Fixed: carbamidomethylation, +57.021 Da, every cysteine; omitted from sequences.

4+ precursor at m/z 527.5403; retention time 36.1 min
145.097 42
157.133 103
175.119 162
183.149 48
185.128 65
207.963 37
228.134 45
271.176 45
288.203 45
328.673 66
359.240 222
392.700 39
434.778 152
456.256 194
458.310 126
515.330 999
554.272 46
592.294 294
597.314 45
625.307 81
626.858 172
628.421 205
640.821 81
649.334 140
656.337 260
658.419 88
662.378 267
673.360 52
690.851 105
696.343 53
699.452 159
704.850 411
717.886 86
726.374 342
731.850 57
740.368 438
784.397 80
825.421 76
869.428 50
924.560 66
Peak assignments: {"int. AL-CO": 157.13, "y1+": 175.12, "int. AL": 185.13, "int. GVA": 228.13, "y2-NH3+": 271.18, "y2+": 288.20, "b6++": 328.67, "y3+": 359.24, "b7++": 392.70, "b4+": 456.26, "y4+": 458.31, "y5+": 515.33, "b11++": 592.29, "y12++": 626.86, "b12++": 640.82, "b6+": 656.34, "y13++": 662.38, "b13-NH3++": 696.34, "y7+": 699.45, "b13++": 704.85, "b14-NH3++": 731.85, "b14++": 740.37, "b7+": 784.40, "b16++": 825.42, "y9+": 924.56}
Candidate sequences:
1) LRADAEQAGRDPQALGVALR [99%]
Modified residues: none; Molecular formula: C88H151N31O29; Theoretical neutral mass: 2106.1294 Da; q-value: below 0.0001; Protein's organism: Amycolatopsis mediterranei; Observed mass: 2106.132 Da

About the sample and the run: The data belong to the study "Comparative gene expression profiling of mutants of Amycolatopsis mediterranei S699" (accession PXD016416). The sample derives from Amycolatopsis mediterranei S699. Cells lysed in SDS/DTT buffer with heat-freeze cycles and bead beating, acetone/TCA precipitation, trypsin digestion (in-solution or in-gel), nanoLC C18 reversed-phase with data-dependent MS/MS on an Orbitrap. Sample conditions: material: cells. The proteins were cleaved with trypsin. Run on Q Exactive.